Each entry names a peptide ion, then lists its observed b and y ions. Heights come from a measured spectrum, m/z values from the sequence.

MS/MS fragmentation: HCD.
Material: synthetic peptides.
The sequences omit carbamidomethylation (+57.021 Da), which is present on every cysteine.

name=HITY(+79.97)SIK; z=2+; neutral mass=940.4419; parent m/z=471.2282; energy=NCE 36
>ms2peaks
147.113 [72] = y1
251.150 [100] = b2
260.197 [14] = y2
347.229 [32] = y3
352.198 [20] = b3
590.259 [21] = y4
595.228 [16] = b4
682.260 [29] = b5
691.306 [85] = y5
795.344 [2] = b6
804.390 [45] = y6

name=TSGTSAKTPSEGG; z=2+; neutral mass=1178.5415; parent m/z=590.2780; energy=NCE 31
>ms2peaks
133.061 [50] = y2
189.087 [100] = b2
246.108 [22] = b3
262.103 [14] = y3
347.156 [28] = b4
446.188 [73] = y5
524.251 [11] = b11²⁺
547.236 [24] = y6
633.320 [9] = b7
675.331 [46] = y7
734.368 [32] = b8
746.368 [42] = y8
833.400 [92] = y9
918.453 [19] = b10
934.448 [24] = y10
991.469 [88] = y11
1047.495 [15] = b11
1078.501 [9] = y12

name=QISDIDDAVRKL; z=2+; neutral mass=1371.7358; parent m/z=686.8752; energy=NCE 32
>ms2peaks
242.150 [23] = b2
260.197 [6] = y2
329.182 [3] = b3
351.219 [1] = y6²⁺
408.732 [4] = y7²⁺
416.298 [14] = y3
444.209 [8] = b4
465.274 [10] = y8²⁺
515.366 [8] = y4
522.788 [5] = y9²⁺
557.293 [3] = b5
566.304 [17] = y10²⁺
586.404 [31] = y5
621.328 [6] = b11²⁺
622.846 [5] = y11²⁺
701.430 [36] = y6
787.347 [1] = b7
816.457 [63] = y7
929.541 [28] = y8
1044.568 [18] = y9
1113.553 [5] = b10
1131.600 [100] = y10
1244.684 [3] = y11

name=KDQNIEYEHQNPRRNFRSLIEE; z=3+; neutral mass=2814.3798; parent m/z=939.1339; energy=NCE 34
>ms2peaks
148.060 [14] = y1
244.129 [57] = b2
277.103 [14] = y2
372.188 [50] = b3
486.231 [14] = b4
599.315 [29] = b5
708.889 [36] = y11²⁺
728.357 [29] = b6
746.404 [14] = y6
765.910 [21] = y12²⁺
829.940 [14] = y13²⁺
891.421 [21] = b7
893.473 [29] = y7
898.469 [100] = y14²⁺
961.964 [14] = b15²⁺
962.990 [50] = y15²⁺
1007.516 [21] = y8
1020.463 [21] = b8
1044.522 [100] = y16²⁺
1109.043 [93] = y17²⁺
1157.065 [50] = b18²⁺
1165.585 [36] = y18²⁺
1213.607 [21] = b19²⁺
1222.607 [43] = y19²⁺
1286.636 [14] = y20²⁺

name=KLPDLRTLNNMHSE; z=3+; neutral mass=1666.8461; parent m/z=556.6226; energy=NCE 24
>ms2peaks
148.060 [5] = y1
235.092 [4] = y2
242.186 [11] = b2
372.151 [2] = y3
454.266 [10] = b4
607.801 [32] = y10²⁺
665.314 [1] = y11²⁺
713.841 [100] = y12²⁺
717.388 [7] = b12²⁺
760.904 [2] = b13²⁺
770.383 [20] = y13²⁺

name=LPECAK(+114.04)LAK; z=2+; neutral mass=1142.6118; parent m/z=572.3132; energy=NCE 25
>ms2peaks
147.113 [4] = y1
211.144 [4] = b2
218.150 [3] = y2
331.234 [2] = y3
340.187 [2] = b3
467.245 [3] = y7²⁺
500.217 [1] = b4
515.771 [100] = y8²⁺
571.254 [1] = b5
573.372 [2] = y4
644.409 [4] = y5
804.440 [9] = y6
813.392 [3] = b6
926.476 [2] = b7
933.482 [15] = y7
997.514 [5] = b8
1030.535 [7] = y8